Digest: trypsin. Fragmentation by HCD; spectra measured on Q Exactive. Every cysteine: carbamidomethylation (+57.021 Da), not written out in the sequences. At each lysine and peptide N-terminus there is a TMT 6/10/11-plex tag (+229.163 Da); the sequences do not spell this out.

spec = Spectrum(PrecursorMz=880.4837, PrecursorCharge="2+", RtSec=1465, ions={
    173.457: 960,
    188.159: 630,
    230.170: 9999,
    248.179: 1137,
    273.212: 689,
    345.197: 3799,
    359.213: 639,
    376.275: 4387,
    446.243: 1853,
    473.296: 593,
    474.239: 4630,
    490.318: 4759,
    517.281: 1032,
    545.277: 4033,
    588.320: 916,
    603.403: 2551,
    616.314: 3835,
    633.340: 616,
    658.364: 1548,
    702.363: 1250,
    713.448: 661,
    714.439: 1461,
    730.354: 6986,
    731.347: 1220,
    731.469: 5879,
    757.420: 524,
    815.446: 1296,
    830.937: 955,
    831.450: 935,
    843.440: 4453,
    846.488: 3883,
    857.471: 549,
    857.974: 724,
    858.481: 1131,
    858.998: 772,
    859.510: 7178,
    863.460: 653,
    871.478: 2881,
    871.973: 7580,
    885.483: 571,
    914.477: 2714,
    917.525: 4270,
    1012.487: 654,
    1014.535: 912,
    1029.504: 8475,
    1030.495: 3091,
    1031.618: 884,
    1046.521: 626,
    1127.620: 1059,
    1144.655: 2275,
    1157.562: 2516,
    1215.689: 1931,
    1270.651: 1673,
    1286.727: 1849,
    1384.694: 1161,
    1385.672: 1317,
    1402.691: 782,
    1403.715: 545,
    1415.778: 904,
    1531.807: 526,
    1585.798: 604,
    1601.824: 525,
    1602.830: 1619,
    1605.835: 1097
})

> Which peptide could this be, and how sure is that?
DEAANLADQLNK
Posterior probability: 99%

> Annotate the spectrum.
{"cleaved tag": 230.170, "b1": 345.197, "y1": 376.275, "a2": 446.243, "y2-NH3": 473.296, "b2": 474.239, "y2": 490.318, "a3": 517.281, "b3": 545.277, "a4": 588.320, "y3": 603.403, "b4": 616.314, "a5": 702.363, "y4-H2O": 713.448, "y4-NH3": 714.439, "b5": 730.354, "a6": 815.446, "b6": 843.440, "y5": 846.488, "precursor-H2O 2+": 871.478, "precursor-NH3 2+": 871.973, "b7": 914.477, "y6": 917.525, "b8-NH3": 1012.487, "b8": 1029.504, "y8-NH3": 1127.620, "y8": 1144.655, "b9": 1157.562, "y9": 1215.689, "b10": 1270.651, "y10": 1286.727, "b11": 1384.694, "y11": 1415.778}

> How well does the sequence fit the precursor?
The deviation from the calculated m/z of 880.4832 is +0.6 ppm.

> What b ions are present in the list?
b1, b2, b3, b4, b5, b6, b7, b8, b9, b10 and b11.

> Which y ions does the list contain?
y1, y2, y3, y5, y6, y8, y9, y10 and y11.